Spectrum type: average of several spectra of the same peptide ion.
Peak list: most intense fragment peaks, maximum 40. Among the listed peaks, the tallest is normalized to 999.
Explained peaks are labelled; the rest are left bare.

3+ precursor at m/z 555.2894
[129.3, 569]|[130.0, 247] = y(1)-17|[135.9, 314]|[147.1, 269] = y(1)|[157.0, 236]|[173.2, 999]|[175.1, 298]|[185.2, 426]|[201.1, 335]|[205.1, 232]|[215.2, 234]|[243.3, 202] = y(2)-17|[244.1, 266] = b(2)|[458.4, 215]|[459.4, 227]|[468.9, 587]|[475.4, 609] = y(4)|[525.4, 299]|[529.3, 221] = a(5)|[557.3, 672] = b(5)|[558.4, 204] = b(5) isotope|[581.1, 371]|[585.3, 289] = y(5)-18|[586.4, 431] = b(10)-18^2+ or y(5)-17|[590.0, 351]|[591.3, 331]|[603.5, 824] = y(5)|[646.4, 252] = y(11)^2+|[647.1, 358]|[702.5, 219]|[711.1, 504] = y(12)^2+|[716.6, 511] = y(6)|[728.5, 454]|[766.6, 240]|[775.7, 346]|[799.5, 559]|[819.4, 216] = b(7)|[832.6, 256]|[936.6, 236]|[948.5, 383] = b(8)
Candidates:
#1 KDEAIFN[+0.9840]EIQSQLK (99%)
Modifications: deamidation on N7
Calculated mass: 1662.8465 Da
Intensity explained: 41%
Cleavages seen: 8 of 13

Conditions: The specimen is from Zea mays. The method of fragmentation was HCD. The fragment scans are low resolution (about ±0.5 m/z).